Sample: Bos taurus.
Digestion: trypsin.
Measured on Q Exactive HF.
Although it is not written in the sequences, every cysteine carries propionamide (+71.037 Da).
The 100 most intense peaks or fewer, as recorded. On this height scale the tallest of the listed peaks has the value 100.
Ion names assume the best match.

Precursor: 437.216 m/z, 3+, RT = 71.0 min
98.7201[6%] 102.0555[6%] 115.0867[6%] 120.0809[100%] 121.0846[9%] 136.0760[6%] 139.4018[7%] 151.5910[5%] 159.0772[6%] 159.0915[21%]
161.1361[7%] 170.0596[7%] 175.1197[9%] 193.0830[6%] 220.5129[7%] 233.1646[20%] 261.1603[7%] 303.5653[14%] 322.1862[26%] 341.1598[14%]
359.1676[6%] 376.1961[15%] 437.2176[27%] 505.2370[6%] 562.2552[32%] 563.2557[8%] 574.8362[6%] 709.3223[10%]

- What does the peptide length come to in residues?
  11 amino acid residues.

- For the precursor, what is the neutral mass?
  It comes to 1308.626 Da, via (m/z − 1.00728) × 3.

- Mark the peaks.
  imm(E) 102.0555
imm(F) 120.0809
imm(F) M+1 121.0846
imm(W) 159.0915
y1 175.1197
a2 233.1646
b2 261.1603
internal WPG 341.1598
y3-NH3 359.1676
y3 376.1961
precursor 3+ 437.2176
y4 505.2370
y5 562.2552
y5 M+1 563.2557
y6 709.3223

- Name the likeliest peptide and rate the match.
  FLWPGFGENSR (confident, 99%)